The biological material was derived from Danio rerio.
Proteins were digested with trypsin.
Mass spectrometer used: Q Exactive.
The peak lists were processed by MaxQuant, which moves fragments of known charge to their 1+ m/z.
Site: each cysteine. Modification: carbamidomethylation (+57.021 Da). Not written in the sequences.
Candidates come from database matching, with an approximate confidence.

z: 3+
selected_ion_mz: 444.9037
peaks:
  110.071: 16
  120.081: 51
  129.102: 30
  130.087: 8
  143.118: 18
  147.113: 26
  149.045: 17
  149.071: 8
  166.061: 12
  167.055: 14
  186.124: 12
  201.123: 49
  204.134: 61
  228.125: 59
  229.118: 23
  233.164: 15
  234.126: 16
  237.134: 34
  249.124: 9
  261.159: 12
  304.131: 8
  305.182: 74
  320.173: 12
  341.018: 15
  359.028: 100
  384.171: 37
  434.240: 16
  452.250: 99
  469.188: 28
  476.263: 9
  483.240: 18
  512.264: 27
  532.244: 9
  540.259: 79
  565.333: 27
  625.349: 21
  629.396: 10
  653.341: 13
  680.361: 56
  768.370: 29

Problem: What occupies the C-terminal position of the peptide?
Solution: Lysine (K).

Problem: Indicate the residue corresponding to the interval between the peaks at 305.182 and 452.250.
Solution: The residue matching the gap of 147.068 is phenylalanine (F), residue mass 147.068.

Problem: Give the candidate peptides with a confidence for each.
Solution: VHM[Oxidation]VGIDIFTGK
Est. probability: 99%

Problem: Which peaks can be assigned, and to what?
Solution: 110.071 [imm(H)]; 120.081 [imm(F)]; 129.102 [y1-H2O]; 130.087 [y1-NH3]; 147.113 [y1]; 186.124 [y2-H2O]; 201.123 [ID-CO internal]; 204.134 [y2]; 229.118 [ID internal]; 233.164 [IF-CO internal]; 237.134 [b2]; 249.124 [FT internal]; 261.159 [IF internal]; 304.131 [M[Oxidation]VG internal]; 305.182 [y3]; 320.173 [b3-CH4SO]; 384.171 [b3]; 434.240 [y4-H2O]; 452.250 [y4]; 476.263 [b5-CH4SO]; 483.240 [b4]; 512.264 [a5]; 540.259 [b5]; 565.333 [y5]; 625.349 [a6]; 653.341 [b6]; 680.361 [y6]; 768.370 [b7]

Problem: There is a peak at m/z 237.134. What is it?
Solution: It is b2 at m/z 237.134: the first 2 residues (VH), charge 1+.